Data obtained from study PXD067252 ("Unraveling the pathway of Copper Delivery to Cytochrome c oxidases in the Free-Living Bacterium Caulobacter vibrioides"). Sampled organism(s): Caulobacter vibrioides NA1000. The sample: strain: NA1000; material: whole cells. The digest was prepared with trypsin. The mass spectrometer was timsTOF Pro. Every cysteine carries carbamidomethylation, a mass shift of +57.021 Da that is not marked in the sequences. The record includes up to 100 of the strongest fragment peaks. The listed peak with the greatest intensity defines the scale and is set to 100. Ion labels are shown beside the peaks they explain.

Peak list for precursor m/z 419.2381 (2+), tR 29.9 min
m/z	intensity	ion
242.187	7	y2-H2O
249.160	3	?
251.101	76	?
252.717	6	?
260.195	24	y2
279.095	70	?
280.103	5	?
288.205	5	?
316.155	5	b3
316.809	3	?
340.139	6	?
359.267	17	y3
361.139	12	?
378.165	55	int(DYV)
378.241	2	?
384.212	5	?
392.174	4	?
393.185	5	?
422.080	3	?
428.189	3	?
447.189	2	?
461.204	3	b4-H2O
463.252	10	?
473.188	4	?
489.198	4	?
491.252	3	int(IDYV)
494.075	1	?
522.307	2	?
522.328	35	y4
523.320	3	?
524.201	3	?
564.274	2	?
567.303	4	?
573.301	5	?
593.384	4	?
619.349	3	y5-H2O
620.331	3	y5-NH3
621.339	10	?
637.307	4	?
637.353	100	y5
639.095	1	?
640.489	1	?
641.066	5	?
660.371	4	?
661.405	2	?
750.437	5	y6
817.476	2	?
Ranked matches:
1. SIDYVLK - 99%
Modifications: none
Elemental formula: C39H64N8O12
Theoretical neutral mass: 836.4644 Da
Mass error: -3.2 ppm
Share of listed intensity explained: 48%
Backbone bonds with an ion: 5 of 6
Protein match: Multifunctional fatty acid oxidation complex subunit alpha FadJ (CCNA_00074, A0A0H3C4F3)
Location: 487-493
Protein's organism: Caulobacter vibrioides
Measured neutral mass: 836.462 Da
Order not shown by the fragments: L6-K7